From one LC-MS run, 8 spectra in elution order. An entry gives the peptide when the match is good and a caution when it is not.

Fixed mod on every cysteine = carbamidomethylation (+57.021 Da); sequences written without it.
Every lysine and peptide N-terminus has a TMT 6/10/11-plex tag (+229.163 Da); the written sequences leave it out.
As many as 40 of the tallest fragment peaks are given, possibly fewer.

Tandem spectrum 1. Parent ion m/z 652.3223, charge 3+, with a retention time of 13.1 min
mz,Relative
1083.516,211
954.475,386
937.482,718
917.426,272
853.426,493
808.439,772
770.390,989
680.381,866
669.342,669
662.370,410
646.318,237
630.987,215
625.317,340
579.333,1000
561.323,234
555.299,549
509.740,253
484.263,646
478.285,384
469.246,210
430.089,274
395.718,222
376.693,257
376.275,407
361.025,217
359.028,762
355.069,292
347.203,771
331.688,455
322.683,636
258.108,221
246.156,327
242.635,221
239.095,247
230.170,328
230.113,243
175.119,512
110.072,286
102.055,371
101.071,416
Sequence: TFTTQETM(ox)TNAHTAR
Posterior probability: 0.99
Runners-up: none in contention
Monoisotopic mass: 1953.9417 Da | Explained intensity: 77% | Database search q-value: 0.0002
Fragment matches:
101.071 Q immonium
102.055 E immonium
110.072 H immonium
175.119 y1
230.113 TQ internal
230.170 intact tag
242.635 y4++
246.156 y2
258.108 QE internal
347.203 y3
376.693 y7-H2O++
478.285 b2
484.263 y4
509.740 y9++
555.299 y5
561.323 b3-H2O
579.333 b3
630.987 precursor-CH4SO+++
646.318 precursor-H2O+++
662.370 b4-H2O
669.342 y6
680.381 b4
770.390 y7
808.439 b5
853.426 y8-CH4SO
917.426 y8
937.482 b6
954.475 y9-CH4SO
1083.516 y10-CH4SO

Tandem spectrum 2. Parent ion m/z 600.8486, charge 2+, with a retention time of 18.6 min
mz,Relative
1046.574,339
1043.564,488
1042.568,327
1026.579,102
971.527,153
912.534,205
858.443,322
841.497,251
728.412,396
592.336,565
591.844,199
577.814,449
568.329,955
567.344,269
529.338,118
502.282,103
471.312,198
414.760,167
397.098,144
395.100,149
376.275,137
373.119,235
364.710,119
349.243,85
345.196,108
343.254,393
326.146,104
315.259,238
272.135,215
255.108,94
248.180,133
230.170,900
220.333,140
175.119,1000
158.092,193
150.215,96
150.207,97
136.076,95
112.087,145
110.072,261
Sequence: DVVVNAAQR
Posterior probability: 0.50
Runners-up: none in contention
Fragment matches:
112.087 R-NH3 immonium
158.092 y1-NH3
175.119 y1
230.170 intact tag
345.196 b1
591.844 precursor-H2O++
592.336 precursor-NH3++
1026.579 b8

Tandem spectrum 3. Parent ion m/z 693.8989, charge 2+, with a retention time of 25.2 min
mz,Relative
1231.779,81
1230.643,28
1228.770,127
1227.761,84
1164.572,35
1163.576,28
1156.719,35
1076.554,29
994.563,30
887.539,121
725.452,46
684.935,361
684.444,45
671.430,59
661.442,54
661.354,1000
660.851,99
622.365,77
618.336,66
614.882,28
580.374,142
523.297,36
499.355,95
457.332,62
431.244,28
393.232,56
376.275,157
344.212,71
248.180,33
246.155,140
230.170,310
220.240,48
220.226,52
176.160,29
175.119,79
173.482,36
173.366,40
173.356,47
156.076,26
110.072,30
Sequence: YSLSETTK
Posterior probability: 0.90
Runners-up: none in contention
Monoisotopic mass: 1385.7808 Da | Explained intensity: 14% | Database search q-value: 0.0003
Fragment matches:
230.170 intact tag
376.275 y1
393.232 b1
994.563 y7

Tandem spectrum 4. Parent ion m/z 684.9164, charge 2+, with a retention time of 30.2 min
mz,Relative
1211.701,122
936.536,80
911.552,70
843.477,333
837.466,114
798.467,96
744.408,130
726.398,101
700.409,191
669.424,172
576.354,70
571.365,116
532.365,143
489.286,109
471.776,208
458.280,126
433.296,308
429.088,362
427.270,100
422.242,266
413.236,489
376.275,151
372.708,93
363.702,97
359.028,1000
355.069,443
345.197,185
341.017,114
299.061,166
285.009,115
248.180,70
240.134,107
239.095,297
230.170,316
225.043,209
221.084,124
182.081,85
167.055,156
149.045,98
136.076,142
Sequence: DILEHVGK
Posterior probability: 0.99
Runners-up: none in contention
Monoisotopic mass: 1367.8178 Da | Explained intensity: 27% | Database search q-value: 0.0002
Fragment matches:
230.170 intact tag
345.197 b1
376.275 y1
433.296 y2
458.280 b2
532.365 y3
571.365 b3
669.424 y4
700.409 b4
798.467 y5
837.466 b5
911.552 y6
936.536 b6

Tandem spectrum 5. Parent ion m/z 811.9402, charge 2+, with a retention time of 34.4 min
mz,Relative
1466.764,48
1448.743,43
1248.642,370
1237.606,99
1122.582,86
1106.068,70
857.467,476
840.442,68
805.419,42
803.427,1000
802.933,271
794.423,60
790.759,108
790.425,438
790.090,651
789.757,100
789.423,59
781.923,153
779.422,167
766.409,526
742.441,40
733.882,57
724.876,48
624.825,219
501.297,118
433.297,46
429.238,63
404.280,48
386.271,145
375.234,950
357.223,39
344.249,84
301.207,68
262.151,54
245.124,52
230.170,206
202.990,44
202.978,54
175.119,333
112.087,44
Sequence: RDIQDYLDISR
Posterior probability: 0.99
Runners-up: none in contention
Monoisotopic mass: 1621.8627 Da | Explained intensity: 69% | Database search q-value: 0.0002
Fragment matches:
112.087 R-NH3 immonium
175.119 y1
230.170 intact tag
245.124 y2-NH3
262.151 y2
357.223 y3-H2O
375.234 y3
386.271 b1
429.238 b5++
501.297 b2
624.825 b8++
724.876 b10++
742.441 b4
766.409 y6
802.933 precursor-H2O++
803.427 precursor-NH3++
840.442 b5-NH3
857.467 b5
1122.582 y9
1237.606 y10
1248.642 b8

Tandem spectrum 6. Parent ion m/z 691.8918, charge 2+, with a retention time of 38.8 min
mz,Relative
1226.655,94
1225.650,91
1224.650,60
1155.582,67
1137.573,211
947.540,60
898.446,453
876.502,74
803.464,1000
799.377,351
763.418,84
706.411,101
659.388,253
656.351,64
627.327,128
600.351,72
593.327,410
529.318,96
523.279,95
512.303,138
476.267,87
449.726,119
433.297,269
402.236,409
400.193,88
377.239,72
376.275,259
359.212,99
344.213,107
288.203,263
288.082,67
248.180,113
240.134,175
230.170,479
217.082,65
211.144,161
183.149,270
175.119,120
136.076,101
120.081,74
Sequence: FMEELQK
Posterior probability: 0.55
Runners-up: EVASDAFGK with an M+1 precursor, 0.10
More than one peptide fits the precursor and some of the fragments.
Fragment matches for the leading candidate:
120.081 F immonium
230.170 intact tag
376.275 y1
377.239 b1

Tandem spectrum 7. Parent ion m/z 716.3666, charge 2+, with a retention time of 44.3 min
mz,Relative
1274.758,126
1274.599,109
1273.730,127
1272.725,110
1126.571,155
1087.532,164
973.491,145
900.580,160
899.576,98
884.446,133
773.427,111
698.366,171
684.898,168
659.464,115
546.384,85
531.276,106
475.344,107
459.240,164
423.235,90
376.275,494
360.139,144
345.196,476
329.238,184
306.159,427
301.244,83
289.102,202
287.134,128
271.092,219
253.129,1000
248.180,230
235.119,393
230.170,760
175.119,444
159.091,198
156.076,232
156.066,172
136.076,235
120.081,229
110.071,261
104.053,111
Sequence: DNPAAWLEMR
Posterior probability: 0.99
Runners-up: none in contention
Monoisotopic mass: 1430.7179 Da | Explained intensity: 37% | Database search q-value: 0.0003
Fragment matches:
104.053 M immonium
159.091 W immonium
175.119 y1
230.170 intact tag
306.159 y2
345.196 b1
459.240 b2
698.366 b5
884.446 b6
973.491 y8
1087.532 y9
1126.571 b8

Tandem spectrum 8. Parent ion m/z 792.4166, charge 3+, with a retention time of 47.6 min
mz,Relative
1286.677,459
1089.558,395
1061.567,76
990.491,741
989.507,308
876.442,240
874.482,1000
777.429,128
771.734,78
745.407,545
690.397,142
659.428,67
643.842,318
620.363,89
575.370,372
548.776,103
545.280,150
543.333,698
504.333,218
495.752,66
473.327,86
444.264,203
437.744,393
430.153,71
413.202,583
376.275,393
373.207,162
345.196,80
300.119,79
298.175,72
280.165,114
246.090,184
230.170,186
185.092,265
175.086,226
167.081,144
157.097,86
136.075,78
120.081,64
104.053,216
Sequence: DVVW(ox)MNVPSIDPSDAQK
Posterior probability: 0.75
Runners-up: DVVWM(ox)NVPSIDPSDAQK, 0.20
Too few site-determining ions to place the modification firmly.
Fragment matches for the leading candidate:
104.053 M immonium
157.097 PS-CO internal
167.081 PS-H2O internal
185.092 PS internal
230.170 intact tag
246.090 MN internal
280.165 PSI-H2O internal
298.175 PSI internal
300.119 DPS internal
345.196 b1
376.275 y1
413.202 PSID internal
437.744 y6++
444.264 b2
504.333 y2
543.333 b3
575.370 y3
643.842 y10++
690.397 y4
745.407 b4
777.429 y5
874.482 y6
876.442 b5
989.507 y7
990.491 b6
1061.567 a7
1089.558 b7
1286.677 y10

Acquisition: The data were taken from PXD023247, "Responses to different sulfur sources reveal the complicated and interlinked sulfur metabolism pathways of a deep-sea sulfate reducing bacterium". Source species: Oceanidesulfovibrio marinus. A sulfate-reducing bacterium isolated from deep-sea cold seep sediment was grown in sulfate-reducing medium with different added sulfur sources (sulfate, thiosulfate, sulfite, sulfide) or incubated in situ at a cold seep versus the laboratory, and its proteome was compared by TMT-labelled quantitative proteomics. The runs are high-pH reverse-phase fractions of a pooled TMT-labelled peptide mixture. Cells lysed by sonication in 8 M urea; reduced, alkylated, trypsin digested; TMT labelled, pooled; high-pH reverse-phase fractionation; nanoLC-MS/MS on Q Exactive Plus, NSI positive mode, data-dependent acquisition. The sample: run type: fraction series; strain: CS1; material: cells. Digestion protease: trypsin. Tandem mass spectra were obtained on Q Exactive Plus by means of HCD fragmentation.